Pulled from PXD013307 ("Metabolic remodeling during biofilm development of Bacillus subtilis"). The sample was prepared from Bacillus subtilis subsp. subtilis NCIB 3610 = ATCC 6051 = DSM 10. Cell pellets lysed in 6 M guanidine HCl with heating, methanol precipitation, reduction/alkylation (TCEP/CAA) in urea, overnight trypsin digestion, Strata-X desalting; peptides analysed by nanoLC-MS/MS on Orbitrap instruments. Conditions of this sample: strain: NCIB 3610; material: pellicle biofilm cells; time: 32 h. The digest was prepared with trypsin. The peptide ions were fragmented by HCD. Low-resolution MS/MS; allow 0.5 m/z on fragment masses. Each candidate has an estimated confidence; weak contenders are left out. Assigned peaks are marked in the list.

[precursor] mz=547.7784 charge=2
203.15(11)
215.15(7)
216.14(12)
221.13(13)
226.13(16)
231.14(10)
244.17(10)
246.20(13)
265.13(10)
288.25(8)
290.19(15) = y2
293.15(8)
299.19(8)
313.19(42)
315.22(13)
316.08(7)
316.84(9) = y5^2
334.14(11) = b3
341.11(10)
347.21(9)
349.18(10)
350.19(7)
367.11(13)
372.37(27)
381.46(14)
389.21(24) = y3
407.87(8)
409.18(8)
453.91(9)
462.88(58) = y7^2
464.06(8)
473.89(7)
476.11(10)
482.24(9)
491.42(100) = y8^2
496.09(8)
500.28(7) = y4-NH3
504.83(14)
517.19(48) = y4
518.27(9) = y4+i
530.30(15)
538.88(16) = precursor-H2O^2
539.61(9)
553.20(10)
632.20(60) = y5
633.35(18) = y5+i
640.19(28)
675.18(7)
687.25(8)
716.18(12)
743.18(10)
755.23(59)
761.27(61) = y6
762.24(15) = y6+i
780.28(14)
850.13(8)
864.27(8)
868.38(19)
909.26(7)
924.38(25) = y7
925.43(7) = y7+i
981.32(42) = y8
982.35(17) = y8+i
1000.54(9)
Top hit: LGYEDKVDR
Probability correct: 99%
Other contenders: none found
Modifications: none
Theoretical neutral mass: 1093.5404 Da
Matched intensity: 48%
Protein match: Penicillin-binding protein 4* (pbpE, P32959)
Protein positions: 80-88
Species: Bacillus subtilis